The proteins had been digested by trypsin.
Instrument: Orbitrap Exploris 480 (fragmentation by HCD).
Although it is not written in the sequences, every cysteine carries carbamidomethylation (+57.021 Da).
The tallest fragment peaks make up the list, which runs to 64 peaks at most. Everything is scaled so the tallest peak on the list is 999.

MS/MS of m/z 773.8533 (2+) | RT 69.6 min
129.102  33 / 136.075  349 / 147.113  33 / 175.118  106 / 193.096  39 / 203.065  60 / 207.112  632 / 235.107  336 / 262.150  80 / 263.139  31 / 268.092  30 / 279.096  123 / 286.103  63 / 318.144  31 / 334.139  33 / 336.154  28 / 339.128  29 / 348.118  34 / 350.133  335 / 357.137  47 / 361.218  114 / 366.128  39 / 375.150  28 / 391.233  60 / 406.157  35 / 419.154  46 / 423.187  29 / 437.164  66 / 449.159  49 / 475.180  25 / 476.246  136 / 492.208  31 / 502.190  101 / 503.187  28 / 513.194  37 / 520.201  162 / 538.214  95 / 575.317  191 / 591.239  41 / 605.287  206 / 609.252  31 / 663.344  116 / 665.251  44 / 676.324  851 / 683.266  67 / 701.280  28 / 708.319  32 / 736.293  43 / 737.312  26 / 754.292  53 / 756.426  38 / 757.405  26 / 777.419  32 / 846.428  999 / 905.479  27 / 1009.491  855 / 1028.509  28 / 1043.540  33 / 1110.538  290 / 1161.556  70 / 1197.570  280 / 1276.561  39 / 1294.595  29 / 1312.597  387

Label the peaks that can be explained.
846.428 = y8 | 1009.491 = y9 | 676.324 = y6 | 207.112 = a2 | 1312.597 = y12 | 136.075 = imm Y | 235.107 = b2 | 350.133 = b3 | 1110.538 = y10 | 1197.570 = y11 | 605.287 = y5 | 520.201 = b5-H2O | 476.246 = y4 | 279.096 = internal YD | 361.218 = y3 | 175.118 = y1 | 538.214 = b5 | 262.150 = y2 | 683.266 = b6-H2O | 437.164 = b4 | 203.065 = internal DS | 419.154 = b4-H2O | 366.128 = internal YDS | 348.118 = internal YDS-H2O | 318.144 = internal TYA-H2O | 423.187 = internal STYA | 1294.595 = y12-H2O | 701.280 = b6 | 336.154 = internal TYA

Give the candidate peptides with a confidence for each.
* AYDSTYAVAEDVSR, probability 0.99

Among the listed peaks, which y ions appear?
y1, y2, y3, y4, y5, y6, y8, y9, y10, y11 and y12.

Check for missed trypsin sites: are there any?
None.

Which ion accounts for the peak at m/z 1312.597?
The annotation at m/z 1312.597 is y12, which stands for the last 12 residues (DSTYAVAEDVSR), charge 1+.